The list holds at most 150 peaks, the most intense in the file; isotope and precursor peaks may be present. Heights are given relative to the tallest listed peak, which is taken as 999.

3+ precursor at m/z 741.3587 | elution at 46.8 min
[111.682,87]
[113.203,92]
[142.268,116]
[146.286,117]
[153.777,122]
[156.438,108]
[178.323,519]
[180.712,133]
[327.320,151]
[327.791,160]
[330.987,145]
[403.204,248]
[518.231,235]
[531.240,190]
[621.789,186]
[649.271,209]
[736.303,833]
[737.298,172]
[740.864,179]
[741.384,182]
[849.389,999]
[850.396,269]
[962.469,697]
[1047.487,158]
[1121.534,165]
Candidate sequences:
1. QMQTQISETNVILSMDNNR | probable, 90%
Theoretical neutral mass: 2221.0467 Da
Precursor mass error: +3.4 ppm
Bond coverage: 6 of 18
Source protein: Keratin, type II cytoskeletal 1 (KRT1, P04264)
Protein positions: 325-343
Protein's organism: Homo sapiens
Specificity: one end was not made by the enzyme
Order not fixed by the main ion series: Q1-V11, N17-R19
Fragment matches:
849.389,y7
736.303,y6
962.469,y8
850.396,y7 isotope
403.204,y3
518.231,y4
649.271,y5

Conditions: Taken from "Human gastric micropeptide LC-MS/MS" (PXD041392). The sample comes from Homo sapiens. Experimental condition: material: cells; strain: AGS gastric cancer cell line; extract: 3-10 kDa ultrafiltration fraction. Proteins were digested with trypsin. The instrument was Orbitrap Fusion Lumos.